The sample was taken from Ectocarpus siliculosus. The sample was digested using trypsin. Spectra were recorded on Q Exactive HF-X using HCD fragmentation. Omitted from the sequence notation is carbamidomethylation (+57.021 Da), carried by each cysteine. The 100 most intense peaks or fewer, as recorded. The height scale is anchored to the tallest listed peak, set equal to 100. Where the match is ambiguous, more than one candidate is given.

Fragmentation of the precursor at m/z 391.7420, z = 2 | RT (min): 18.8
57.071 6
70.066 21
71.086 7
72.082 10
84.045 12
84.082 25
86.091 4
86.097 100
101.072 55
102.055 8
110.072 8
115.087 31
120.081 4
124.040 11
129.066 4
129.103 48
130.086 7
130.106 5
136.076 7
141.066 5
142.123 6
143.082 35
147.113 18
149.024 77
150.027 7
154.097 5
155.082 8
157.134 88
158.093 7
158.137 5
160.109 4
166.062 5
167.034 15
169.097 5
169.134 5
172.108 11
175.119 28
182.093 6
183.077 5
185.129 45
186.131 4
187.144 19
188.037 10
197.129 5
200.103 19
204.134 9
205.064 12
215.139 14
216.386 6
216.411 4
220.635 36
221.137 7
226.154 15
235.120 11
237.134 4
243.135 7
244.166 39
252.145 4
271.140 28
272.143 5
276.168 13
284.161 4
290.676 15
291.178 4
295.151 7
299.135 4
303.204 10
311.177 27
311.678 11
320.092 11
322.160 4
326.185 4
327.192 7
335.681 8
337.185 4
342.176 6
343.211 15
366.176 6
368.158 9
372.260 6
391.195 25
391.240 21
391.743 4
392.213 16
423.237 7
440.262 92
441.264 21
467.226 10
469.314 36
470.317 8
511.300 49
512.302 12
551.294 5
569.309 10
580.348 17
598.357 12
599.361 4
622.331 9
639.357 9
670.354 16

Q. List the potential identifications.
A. ALEPKPK, confident

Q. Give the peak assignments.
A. y1 = 147.113 | y2 = 244.166 | y3 = 372.260 | y4 = 469.314 | y5 = 598.357 | b2 = 185.129 | y1-H2O = 129.103 | y1-NH3 = 130.086 | y2-H2O = 226.154 | y5-H2O = 580.348 | y5-H2O^2 = 290.676 | a2 = 157.134 | p^2 = 391.743 | imm(P) = 70.066 | imm(E-H2O) = 84.045 | imm(K-NH3) = 84.082 | imm(L/I) = 86.097 | imm(E) = 102.055 | y1-H2O 13C = 130.106 | a2 13C = 158.137 | b2 13C = 186.131 | y5-H2O^2 13C = 291.178 | y4 13C = 470.317 | y5 13C = 599.361
Likely interfering peptide: AAQAPPAR [z=2] - b2 = 143.082 | y1 = 175.119 | b3 = 271.140 | b4 = 342.176 | y3 = 343.211 | y4 = 440.262 | y5 = 511.300 | y6 = 639.357